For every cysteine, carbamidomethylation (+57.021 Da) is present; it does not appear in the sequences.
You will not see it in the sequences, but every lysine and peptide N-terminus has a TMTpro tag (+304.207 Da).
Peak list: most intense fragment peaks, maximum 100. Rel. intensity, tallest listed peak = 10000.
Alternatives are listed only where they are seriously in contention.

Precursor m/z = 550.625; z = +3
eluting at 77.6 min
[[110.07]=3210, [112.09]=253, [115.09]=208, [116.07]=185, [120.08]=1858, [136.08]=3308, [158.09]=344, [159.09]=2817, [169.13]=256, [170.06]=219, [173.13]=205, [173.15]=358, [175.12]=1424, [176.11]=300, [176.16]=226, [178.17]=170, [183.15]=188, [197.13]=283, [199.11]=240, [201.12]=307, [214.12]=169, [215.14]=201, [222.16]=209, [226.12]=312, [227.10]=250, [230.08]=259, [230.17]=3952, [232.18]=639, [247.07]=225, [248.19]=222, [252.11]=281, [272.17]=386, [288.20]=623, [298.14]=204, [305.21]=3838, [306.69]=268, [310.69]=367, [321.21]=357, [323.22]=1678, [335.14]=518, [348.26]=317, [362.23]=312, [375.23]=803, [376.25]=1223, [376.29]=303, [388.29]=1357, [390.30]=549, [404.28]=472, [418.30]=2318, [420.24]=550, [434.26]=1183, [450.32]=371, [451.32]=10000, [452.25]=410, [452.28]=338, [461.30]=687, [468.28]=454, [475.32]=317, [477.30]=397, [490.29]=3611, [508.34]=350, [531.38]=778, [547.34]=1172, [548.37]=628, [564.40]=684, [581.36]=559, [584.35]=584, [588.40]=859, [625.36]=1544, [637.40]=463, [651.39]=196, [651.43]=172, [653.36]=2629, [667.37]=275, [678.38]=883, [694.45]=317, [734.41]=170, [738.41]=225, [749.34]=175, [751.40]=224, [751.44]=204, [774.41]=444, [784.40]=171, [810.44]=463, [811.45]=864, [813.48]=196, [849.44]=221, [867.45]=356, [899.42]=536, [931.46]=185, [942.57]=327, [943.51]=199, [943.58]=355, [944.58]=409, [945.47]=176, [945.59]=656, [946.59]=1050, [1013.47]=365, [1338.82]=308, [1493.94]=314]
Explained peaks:
m/z 451.32: y1 +K
m/z 637.40: y2 +W
m/z 751.44: y3 +N
m/z 376.25: b1 +A
m/z 490.29: b2 +N
m/z 653.36: b3 +Y
m/z 784.40: b4 +M
m/z 899.42: b5 +D
m/z 1013.47: b6 +N
m/z 310.69: y2-17^2
m/z 734.41: y3-17
m/z 849.44: y4-17
m/z 348.26: a1
m/z 625.36: a3
m/z 136.08: imm Y
m/z 159.09: imm W
m/z 305.21: intact tag
Best match: ANYMDNWK
Match probability: 99%
Elemental formula: C62[13C]14H114N14[15N]4O20S
Cleavages seen: 7 of 7
Protein: Nucleoporin SEH1 (Seh1l, Q8R2U0)
Protein positions: 307-314
Taxon: Mus musculus
Residues whose order the peaks leave open: none

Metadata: The sample is from Mus musculus. Conditions of this sample: material: chondrocytes; extract: total protein (unenriched); fraction: 10. Digestion was done with trypsin. The measurements were made on Orbitrap Fusion Lumos.